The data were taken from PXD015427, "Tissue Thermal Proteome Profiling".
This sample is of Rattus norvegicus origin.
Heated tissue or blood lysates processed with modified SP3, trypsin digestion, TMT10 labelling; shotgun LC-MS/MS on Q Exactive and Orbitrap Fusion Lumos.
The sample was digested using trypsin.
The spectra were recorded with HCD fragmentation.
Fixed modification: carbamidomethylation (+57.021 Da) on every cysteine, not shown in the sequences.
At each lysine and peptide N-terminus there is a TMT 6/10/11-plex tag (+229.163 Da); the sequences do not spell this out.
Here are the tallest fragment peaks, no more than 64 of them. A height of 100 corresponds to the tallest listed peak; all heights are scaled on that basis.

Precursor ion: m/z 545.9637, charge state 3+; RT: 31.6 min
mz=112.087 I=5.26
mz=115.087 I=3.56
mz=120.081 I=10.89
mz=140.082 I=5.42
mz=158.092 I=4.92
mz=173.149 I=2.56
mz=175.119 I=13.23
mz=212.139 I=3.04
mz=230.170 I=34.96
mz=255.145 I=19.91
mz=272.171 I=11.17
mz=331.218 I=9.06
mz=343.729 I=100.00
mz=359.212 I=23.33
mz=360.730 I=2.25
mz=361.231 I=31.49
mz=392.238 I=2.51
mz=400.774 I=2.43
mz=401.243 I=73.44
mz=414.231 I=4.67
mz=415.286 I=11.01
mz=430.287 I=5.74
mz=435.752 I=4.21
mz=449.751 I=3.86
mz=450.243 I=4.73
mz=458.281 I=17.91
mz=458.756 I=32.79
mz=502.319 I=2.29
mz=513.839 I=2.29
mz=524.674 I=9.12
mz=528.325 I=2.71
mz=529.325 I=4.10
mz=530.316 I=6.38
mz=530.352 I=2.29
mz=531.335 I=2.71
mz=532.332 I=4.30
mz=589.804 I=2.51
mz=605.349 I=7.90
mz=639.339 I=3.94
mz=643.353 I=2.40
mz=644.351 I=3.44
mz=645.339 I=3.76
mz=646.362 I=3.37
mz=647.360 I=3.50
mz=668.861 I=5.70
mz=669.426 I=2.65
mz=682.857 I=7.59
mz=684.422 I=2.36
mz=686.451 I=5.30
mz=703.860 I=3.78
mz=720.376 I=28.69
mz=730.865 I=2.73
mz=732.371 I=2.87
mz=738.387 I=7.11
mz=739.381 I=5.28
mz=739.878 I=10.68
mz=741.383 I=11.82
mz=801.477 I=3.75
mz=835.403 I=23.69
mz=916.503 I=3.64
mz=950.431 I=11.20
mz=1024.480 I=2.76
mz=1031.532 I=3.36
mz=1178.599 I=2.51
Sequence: EVFDN[Deamidated]DGKPR [99%]
Elemental formula: C66[13C]8H116N16[15N]2O23
Calculated monoisotopic mass: 1634.8670 Da
Precursor mass error: +1.4 ppm
Explained intensity: 76%
Bonds covered: 8 of 9
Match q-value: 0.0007
Protein: Protein phosphatase 3 catalytic subunit alpha (Ppp3ca, P63329)
Residues: 33-42
Ions assigned: 175.12 [y1]; 272.17 [y2]; 686.45 [y4]; 343.73 [y4++]; 801.48 [y5]; 401.24 [y5++]; 916.50 [y6]; 458.76 [y6++]; 1031.53 [y7]; 1178.60 [y8]; 589.80 [y8++]; 639.34 [y9++]; 359.21 [b1]; 458.28 [b2]; 605.35 [b3]; 720.38 [b4]; 835.40 [b5]; 950.43 [b6]; 682.86 [b8++]; 158.09 [y1-NH3]; 255.15 [y2-NH3]; 669.43 [y4-NH3]; 392.24 [y5-H2O++]; 449.75 [y6-H2O++]; 450.24 [y6-NH3++]; 331.22 [a1]; 430.29 [a2]; 415.29 [internal-GK]; 530.32 [internal-DGK]; 645.34 [internal-N[Deamidated]DGK]; 112.09 [Imm-R-NH3]; 120.08 [Imm-F]; 230.17 [tag ion]